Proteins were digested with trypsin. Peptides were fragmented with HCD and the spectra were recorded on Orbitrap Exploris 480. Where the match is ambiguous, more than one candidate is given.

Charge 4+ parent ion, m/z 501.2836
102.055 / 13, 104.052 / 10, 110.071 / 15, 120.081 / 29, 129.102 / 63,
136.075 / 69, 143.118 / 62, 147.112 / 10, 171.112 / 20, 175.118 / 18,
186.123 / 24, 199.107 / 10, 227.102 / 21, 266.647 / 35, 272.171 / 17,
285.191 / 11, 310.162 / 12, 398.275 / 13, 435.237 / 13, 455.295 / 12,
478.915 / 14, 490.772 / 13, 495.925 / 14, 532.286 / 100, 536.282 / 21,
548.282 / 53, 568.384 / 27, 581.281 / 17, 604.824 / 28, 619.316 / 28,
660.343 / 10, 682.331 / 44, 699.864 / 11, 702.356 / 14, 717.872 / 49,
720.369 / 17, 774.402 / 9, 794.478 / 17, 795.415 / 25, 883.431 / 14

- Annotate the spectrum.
  Imm-E at 102.055, Imm-M at 104.052, Imm-F at 120.081, a2+ at 143.118, b2+ at 171.112, y1+ at 175.118, internal-GK at 186.123, internal-PE-CO at 199.107, internal-PE at 227.102, internal-VGK at 285.191, internal-GKVL at 398.275, b5+ at 455.295, y13+++ at 478.915, y9++ at 490.772, y10++ at 548.282, b6+ at 568.384, y5+ at 581.281, y11++ at 604.824, y12-H2O++ at 660.343, y6+ at 682.331, y13++ at 717.872, b8+ at 794.478, y7+ at 795.415

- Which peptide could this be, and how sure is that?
  AVGKVLPELN(deam)GKLTGMAFR (99%)

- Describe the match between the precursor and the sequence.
  The calculated m/z is 501.2843, so the error is -1.4 ppm.